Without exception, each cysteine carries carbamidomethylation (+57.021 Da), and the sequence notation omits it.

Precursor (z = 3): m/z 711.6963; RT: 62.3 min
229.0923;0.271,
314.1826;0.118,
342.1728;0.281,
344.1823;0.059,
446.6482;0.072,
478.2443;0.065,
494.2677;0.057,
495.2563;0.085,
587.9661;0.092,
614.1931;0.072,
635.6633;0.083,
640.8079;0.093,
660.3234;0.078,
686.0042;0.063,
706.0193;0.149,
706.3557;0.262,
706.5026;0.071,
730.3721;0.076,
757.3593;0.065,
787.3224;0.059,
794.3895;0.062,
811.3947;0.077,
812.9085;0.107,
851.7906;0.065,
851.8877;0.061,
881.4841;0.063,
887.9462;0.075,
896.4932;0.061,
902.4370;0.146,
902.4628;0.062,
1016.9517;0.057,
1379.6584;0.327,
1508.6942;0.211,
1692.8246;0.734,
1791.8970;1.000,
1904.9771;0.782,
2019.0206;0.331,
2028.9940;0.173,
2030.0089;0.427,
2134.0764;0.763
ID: NNIVALEHNYGLWYDRR
Probability correct: 0.90
PTMs: none
Formula: C96H141N29O27
Calculated monoisotopic mass: 2132.0552 Da
Error: +5.6 ppm
Explained intensity: 62%
Cleavages seen: 7 of 16
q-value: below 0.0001
Taxon: Flavobacterium johnsoniae
Neutral mass: 2132.067 Da
Stretches of unproven order: H8-R17
Fragment assignments: 1379.6584 (y10), 1508.6942 (y11), 811.3947 (y12^2), 1692.8246 (y13), 1791.8970 (y14), 1904.9771 (y15), 635.6633 (y15^3), 2019.0206 (y16), 229.0923 (b2), 342.1728 (b3), 887.9462 (y14-NH3^2), 494.2677 (b5-H2O), 495.2563 (b5-NH3), 314.1826 (a3), 706.0193 (precursor-NH3^3), 706.3557 (precursor-NH3^3 isotope)

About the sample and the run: Organism: Flavobacterium johnsoniae. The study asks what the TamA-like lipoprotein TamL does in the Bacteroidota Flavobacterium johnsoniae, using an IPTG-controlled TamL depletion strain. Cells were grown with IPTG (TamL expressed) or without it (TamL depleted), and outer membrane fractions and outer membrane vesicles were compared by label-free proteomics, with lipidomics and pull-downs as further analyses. Conditions of this sample: medium: CYE medium. The protease used was trypsin. Instrument = timsTOF Pro.